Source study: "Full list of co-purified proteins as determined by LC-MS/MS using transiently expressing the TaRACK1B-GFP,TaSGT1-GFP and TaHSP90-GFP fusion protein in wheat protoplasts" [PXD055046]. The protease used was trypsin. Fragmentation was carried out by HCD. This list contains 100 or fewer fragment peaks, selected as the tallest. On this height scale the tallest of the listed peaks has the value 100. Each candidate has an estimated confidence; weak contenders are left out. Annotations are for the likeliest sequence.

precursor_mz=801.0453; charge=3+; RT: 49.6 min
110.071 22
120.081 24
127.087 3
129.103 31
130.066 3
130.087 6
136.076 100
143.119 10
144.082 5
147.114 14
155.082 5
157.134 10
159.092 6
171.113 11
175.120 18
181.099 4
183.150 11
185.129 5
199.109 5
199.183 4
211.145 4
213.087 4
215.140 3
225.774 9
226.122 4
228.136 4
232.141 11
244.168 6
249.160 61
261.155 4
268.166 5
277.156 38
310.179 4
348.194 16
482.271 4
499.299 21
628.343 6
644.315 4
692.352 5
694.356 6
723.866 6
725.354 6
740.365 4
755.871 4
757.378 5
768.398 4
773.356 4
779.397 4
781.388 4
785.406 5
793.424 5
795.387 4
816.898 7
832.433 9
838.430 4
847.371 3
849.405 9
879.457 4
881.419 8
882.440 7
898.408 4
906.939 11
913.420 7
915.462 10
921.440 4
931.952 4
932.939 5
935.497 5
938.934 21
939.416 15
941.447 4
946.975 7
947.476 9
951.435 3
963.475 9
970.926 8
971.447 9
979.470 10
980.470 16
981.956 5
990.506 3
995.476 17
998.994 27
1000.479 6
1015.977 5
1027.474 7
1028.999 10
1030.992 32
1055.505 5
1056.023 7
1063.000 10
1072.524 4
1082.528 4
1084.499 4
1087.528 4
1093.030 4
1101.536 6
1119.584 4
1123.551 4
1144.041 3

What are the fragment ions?
175.120  y1 +R
499.299  y4 +PQV
628.343  y5 +E
832.433  y7 +GF
979.470  y8 +M(ox)
755.871  y12^2+
913.420  y15^2+ +EAD
970.926  y16^2+ +D
1027.474  y17^2+ +L
1063.000  y18^2+ +A
277.156  b2 +YL
348.194  b3 +A
482.271  y4-NH3
723.866  y12-CH4SO^2+
881.419  y15-CH4SO^2+
938.934  y16-CH4SO^2+
995.476  y17-CH4SO^2+
1030.992  y18-CH4SO^2+
249.160  a2
120.081  Imm-F
136.076  Imm-Y

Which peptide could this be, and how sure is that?
YLALDEADRM(ox)LDM(ox)GFEPQVR (confidence 0.99)

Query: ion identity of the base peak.
That's Imm-Y at m/z 136.076, in other words the immonium ion of tyrosine.

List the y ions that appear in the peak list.
y1, y4, y5, y7, y8, y12, y15, y16, y17 and y18.

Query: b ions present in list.
b2 and b3.